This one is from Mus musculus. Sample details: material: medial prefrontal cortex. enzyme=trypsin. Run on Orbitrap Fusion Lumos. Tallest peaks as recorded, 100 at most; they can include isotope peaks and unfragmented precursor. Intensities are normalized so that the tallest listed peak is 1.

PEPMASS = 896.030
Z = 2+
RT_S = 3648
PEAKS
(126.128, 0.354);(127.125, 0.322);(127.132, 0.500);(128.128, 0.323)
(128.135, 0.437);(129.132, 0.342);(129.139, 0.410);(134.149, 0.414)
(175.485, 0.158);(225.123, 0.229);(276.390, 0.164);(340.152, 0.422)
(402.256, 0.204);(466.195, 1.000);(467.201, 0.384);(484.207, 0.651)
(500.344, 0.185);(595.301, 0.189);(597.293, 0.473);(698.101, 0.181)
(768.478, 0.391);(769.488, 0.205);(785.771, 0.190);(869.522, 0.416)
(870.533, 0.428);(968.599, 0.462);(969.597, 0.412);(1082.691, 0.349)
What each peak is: 768.478 is y7, 869.522 is y8 +T, 968.599 is y9 +V, 225.123 is b2 +Q[Ammonia-loss]L, 340.152 is b3 +D, 484.207 is b5 +SG, 597.293 is b6 +L, 466.195 is b5-H2O, 467.201 is b5-H2O+i, 769.488 is y7+i, 870.533 is y8+i, 969.597 is y9+i
Best candidate: Q[Ammonia-loss]LDSGLLLVTGPLVINR
Confidence in the match: low, 40%